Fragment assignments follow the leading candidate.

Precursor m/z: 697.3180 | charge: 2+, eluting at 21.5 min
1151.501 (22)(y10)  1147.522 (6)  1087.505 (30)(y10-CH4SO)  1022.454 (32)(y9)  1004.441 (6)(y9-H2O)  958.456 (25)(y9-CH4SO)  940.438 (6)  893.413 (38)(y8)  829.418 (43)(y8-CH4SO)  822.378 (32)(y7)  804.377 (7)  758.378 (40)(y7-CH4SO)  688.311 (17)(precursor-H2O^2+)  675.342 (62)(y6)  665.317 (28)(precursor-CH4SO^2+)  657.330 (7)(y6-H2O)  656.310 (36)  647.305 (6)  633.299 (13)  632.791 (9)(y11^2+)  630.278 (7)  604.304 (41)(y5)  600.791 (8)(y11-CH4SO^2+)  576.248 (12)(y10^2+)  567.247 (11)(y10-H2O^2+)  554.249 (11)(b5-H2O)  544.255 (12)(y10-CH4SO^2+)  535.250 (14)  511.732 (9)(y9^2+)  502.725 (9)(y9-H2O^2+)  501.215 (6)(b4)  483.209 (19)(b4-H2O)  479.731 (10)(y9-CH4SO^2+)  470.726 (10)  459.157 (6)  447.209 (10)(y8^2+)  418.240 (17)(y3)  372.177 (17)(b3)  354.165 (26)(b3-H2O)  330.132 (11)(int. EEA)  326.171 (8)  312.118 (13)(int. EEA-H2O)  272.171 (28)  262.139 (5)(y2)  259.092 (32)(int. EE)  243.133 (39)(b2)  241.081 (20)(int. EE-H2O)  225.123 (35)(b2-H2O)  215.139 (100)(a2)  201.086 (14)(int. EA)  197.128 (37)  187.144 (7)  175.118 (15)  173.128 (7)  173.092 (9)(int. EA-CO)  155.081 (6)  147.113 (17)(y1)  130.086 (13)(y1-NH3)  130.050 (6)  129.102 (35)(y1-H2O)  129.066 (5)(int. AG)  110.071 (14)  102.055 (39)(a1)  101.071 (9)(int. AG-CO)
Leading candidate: ELEEAM[+15.9949]AGERDK 0.99
Formula: C55H92N16O24S
Monoisotopic mass: 1392.6191 Da
Precursor mass error: +1.7 ppm
Explained intensity: 81%
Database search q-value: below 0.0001
Protein: Lamin-B2 (LMNB2, Q03252)
Protein positions: 337-348
Taxon: Homo sapiens
Observed mass: 1392.621 Da

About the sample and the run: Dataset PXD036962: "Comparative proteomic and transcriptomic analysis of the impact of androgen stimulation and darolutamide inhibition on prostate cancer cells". The sample under study is from Homo sapiens. Sample details: strain: VCaP; material: prostate cancer cell line. Digestion of the proteins employed trypsin. MS2 spectra: HCD, acquired on Q Exactive Plus.